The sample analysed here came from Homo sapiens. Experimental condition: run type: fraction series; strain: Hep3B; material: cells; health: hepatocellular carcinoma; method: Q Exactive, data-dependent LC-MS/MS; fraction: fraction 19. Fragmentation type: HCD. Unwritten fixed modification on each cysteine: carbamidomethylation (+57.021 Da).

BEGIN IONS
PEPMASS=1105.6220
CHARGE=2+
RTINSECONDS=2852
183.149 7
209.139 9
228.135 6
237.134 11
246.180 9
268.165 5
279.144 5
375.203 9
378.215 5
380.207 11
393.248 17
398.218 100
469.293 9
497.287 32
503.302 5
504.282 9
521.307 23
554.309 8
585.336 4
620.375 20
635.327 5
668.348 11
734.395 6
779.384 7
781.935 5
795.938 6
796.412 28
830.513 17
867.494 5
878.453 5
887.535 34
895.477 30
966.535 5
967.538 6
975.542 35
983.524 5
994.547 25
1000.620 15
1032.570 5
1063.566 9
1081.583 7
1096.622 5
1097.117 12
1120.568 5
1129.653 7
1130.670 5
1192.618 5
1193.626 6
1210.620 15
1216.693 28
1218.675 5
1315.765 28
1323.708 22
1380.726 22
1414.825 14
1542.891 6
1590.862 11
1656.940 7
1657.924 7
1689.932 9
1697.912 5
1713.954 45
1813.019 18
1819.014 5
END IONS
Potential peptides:
* FIHVGNQVVSELGPIVQFVK	99%
Theoretical neutral mass: 2209.2259 Da; Precursor error: +1.6 ppm; Bonds covered: 17 of 19; Protein match: Metaxin-2 (MTX2, O75431); Species: Homo sapiens
Fragment ions: y_2 (246.180) | y_3 (393.248) | y_4 (521.307) | y_5 (620.375) | y_7 (830.513) | y_8 (887.535) | y_9 (1000.620) | y_10 (1129.653) | y_11 (1216.693) | y_12 (1315.765) | y_13 (1414.825) | y_14 (1542.891) | y_15 (1656.940) | y_16 (1713.954) | y_17 (1813.019) | y_18 2+ (975.542) | b_3 (398.218) | b_4 (497.287) | b_5 (554.309) | b_6 (668.348) | b_7 (796.412) | b_8 (895.477) | b_9 (994.547) | b_10 (1081.583) | b_11 (1210.620) | b_12 (1323.708) | b_13 (1380.726) | b_15 (1590.862) | b_15 2+ (795.938) | b_16 (1689.932) | b_19 2+ (1032.570) | y_4-H2O (503.302) | y_4-NH3 (504.282) | y_18-H2O 2+ (966.535) | b_3-H2O (380.207) | b_7-NH3 (779.384) | b_8-NH3 (878.453) | b_10-H2O (1063.566) | b_11-H2O (1192.618) | a_4 (469.293) | precursor-H2O 2+ (1096.622) | precursor-NH3 2+ (1097.117) | int. HV-CO (209.139) | int. QV (228.135) | int. HV (237.134) | int. LGP (268.165) | int. VQF (375.203) | int. PIVQF (585.336) | b_11-H2O iso1 (1193.626)